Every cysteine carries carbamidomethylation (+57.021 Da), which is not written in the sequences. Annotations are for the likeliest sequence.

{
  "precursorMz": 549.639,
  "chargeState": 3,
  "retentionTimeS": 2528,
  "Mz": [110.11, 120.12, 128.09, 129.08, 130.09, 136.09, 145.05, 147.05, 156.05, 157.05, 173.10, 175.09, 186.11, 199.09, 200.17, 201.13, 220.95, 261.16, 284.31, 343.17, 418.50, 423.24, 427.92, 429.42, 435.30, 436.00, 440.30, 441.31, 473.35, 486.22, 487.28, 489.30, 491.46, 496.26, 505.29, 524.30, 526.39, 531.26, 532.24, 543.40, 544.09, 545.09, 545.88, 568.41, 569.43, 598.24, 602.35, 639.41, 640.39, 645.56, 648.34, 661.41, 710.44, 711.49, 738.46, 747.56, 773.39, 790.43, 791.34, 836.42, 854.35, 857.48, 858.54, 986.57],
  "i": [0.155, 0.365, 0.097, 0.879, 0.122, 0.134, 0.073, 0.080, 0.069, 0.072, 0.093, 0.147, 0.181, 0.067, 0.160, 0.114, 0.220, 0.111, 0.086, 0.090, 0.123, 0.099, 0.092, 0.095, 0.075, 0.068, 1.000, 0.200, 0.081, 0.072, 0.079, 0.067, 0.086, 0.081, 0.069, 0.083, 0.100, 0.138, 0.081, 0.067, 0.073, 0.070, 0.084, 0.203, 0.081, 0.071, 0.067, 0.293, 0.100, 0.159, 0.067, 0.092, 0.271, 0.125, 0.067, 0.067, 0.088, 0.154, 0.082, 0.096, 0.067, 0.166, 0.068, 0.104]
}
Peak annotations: {"y1+ +R": 175.09, "y3+ +PA": 343.17, "y4+ +P": 440.30, "y5+ +K": 568.41, "y6+ +A": 639.41, "y7+ +A": 710.44, "y8+ +F": 857.48, "y8++": 429.42, "y9+ +E": 986.57, "y10++ +V": 543.40, "y12++ +GF": 645.56, "b2+ +AT": 173.10, "b7+": 661.41, "b8+ +E": 790.43, "y1-H2O+": 157.05, "y4-NH3+": 423.24, "b11-H2O++": 531.26, "a2+": 145.05, "F immonium": 120.12, "y4+ 13C": 441.31, "y5+ 13C": 569.43, "y6+ 13C": 640.39, "y7+ 13C": 711.49, "b8+ 13C": 791.34, "y8+ 13C": 858.54}
Match: ATGKGFVEFAAKPPAR
Posterior probability: 99%
Close rivals: nothing close
Modified residues: none | Formula: C76H119N21O20 | Monoisotopic mass: 1645.8940 Da | Matched intensity: 49% | Protein's organism: Mus musculus

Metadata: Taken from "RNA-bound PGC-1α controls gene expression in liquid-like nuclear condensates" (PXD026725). The sample was obtained from Mus musculus. Protease used: trypsin. Low-resolution MS/MS; allow 0.5 m/z on fragment masses.